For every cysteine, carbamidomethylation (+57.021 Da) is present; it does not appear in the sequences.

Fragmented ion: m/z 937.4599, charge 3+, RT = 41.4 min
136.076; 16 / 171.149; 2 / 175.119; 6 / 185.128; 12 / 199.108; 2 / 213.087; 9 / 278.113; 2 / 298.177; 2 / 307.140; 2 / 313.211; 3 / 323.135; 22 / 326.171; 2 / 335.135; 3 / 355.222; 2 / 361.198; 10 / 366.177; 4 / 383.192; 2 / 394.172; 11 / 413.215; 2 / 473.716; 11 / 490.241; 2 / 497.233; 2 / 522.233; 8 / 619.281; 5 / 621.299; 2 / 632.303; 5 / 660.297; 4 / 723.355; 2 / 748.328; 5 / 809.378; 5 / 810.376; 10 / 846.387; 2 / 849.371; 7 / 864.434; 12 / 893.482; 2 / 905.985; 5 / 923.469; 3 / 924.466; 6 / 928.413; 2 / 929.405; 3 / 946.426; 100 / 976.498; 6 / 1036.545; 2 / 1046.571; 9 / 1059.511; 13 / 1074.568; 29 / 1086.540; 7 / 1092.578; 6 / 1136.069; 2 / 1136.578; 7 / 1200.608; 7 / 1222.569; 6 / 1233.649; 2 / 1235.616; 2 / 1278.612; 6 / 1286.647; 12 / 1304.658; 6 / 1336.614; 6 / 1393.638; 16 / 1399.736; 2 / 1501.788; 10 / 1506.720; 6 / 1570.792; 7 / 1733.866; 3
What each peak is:
| m/z | ion |
|---|---|
| 175.119 | y1 +R |
| 361.198 | y2 +W |
| 490.241 | y3 +E |
| 619.281 | y4 +E |
| 748.328 | y5 +E |
| 849.371 | y6 +T |
| 946.426 | y7 +P |
| 473.716 | y7++ |
| 1059.511 | y8 +I |
| 1222.569 | y9 +Y |
| 1336.614 | y11 +GG |
| 1393.638 | y12 +G |
| 1506.720 | y13 +I |
| 1086.540 | y19++ |
| 1136.069 | y20++ +V |
| 1235.616 | y22++ +AQ |
| 1092.578 | b10 |
| 1304.658 | b12 +PD |
| 928.413 | y7-H2O |
| 929.405 | y7-NH3 |
| 660.297 | y11-NH3++ |
| 323.135 | b3-H2O |
| 394.172 | b4-H2O |
| 522.233 | b5-H2O |
| 621.299 | b6-H2O |
| 864.434 | b8-H2O |
| 1074.568 | b10-H2O |
| 1286.647 | b12-H2O |
| 1399.736 | b13-H2O |
| 1570.792 | b16-H2O |
| 1733.866 | b17-H2O |
| 924.466 | b18-NH3++ |
| 199.108 | a2 |
| 213.087 | internal PD |
| 278.113 | internal GGY |
| 326.171 | internal IPD |
| 335.135 | internal GGGY |
| 383.192 | internal PDIG |
| 413.215 | internal NAQV |
| 497.233 | internal PDIGGG |
| 136.076 | Y immonium |
Ranking:
#1 EPNAQVSRPIPDIGGGYIPTEEEWR (0.99)
Intensity explained: 77%
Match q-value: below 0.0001
Organism: Mus musculus
Order not fixed by the main ion series: E1-N3, A4-Q5, S7-I10, P11-D12

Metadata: Taxon: Mus musculus. Recorded for this sample: strain: NIH3T3; material: cell lysate; extract: biotinylated 20(S)-hydroxycholesterol probe pulldown. Protease used: trypsin. Frag. method: HCD.